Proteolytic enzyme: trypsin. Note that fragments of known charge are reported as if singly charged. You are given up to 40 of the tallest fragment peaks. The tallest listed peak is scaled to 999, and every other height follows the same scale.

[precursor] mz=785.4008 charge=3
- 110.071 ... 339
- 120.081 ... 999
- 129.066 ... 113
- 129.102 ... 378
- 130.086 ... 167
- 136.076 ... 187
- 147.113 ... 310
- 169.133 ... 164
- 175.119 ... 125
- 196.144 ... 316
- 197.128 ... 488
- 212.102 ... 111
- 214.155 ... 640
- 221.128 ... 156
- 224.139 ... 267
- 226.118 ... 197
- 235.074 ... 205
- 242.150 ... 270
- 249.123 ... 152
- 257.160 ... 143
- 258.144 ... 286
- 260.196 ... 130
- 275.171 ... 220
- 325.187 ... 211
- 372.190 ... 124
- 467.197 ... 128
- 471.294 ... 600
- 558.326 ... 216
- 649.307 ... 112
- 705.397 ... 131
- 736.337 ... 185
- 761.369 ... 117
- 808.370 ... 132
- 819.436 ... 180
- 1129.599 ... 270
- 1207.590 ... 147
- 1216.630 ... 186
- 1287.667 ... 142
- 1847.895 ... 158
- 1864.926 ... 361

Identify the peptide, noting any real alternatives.
QLFTPQNTHASPNVNFSPVQK
P(correct): 99%

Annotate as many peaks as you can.
147.113 (y1), 275.171 (y2), 471.294 (y4), 558.326 (y5), 705.397 (y6), 819.436 (y7), 1129.599 (y10), 1216.630 (y11), 1287.667 (y12), 1864.926 (y17), 242.150 (b2), 129.102 (y1-H2O), 130.086 (y1-NH3), 257.160 (y2-H2O), 258.144 (y2-NH3), 1847.895 (y17-NH3), 224.139 (b2-H2O), 372.190 (b3-NH3), 1207.590 (b11-H2O), 214.155 (a2), 169.133 (internal PV-CO), 197.128 (internal PV), 212.102 (internal PN), 221.128 (internal FT-CO), 226.118 (internal PQ), 249.123 (internal FT), 325.187 (internal PVQ), 649.307 (internal PQNTHA), 110.071 (immonium H), 120.081 (immonium F)

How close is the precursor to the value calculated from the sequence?
Theoretical m/z 785.4011; mass error -0.4 ppm.

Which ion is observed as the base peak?
The identity of the m/z 120.081 peak is immonium F: the immonium ion of phenylalanine.